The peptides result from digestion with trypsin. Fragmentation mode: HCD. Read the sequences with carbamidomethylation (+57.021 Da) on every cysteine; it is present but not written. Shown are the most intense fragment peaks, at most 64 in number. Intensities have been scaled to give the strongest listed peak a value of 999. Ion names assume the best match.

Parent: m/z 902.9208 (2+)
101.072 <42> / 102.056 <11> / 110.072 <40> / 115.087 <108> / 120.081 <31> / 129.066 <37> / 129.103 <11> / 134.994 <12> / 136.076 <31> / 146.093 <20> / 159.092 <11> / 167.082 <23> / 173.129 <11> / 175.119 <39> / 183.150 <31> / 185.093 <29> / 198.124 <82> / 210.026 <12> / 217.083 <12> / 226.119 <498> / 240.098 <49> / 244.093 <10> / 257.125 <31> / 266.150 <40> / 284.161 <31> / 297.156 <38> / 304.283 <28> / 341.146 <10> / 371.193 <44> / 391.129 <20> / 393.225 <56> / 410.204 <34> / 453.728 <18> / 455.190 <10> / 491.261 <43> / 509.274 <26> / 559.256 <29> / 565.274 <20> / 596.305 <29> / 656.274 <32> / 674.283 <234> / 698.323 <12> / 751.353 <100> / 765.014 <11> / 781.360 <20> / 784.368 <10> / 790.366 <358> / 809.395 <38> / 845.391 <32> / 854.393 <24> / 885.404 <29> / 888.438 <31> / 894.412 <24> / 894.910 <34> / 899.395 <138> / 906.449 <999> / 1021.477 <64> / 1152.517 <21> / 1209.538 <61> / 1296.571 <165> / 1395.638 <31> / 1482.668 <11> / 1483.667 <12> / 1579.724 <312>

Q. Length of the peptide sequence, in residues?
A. Number of residues: 17.

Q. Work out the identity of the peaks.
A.
101.072 → imm Q
120.081 → imm F
167.082 → internal PS-H2O
175.119 → y1
185.093 → internal PS
198.124 → a2
226.119 → b2
244.093 → internal GDA
266.150 → internal PSV-H2O
284.161 → internal PSV
371.193 → internal PSVS
391.129 → internal SGMD
393.225 → y3
410.204 → b4
453.728 → y8^2
491.261 → b5-H2O
509.274 → b5
559.256 → internal PSVSGM
565.274 → y5
596.305 → b6
698.323 → y13^2
781.360 → y15-H2O^2
784.368 → b8
790.366 → y15^2
809.395 → y7
845.391 → y16-H2O^2
854.393 → y16^2
888.438 → y8-H2O
894.412 → p-NH3^2
894.910 → p-NH3^2 M+1
899.395 → b9
906.449 → y8
1021.477 → y9
1152.517 → y10
1209.538 → y11
1296.571 → y12
1395.638 → y13
1482.668 → y14
1483.667 → b15
1579.724 → y15

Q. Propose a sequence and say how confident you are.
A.
  PQPSVSGMDPPFGDAFR (99%)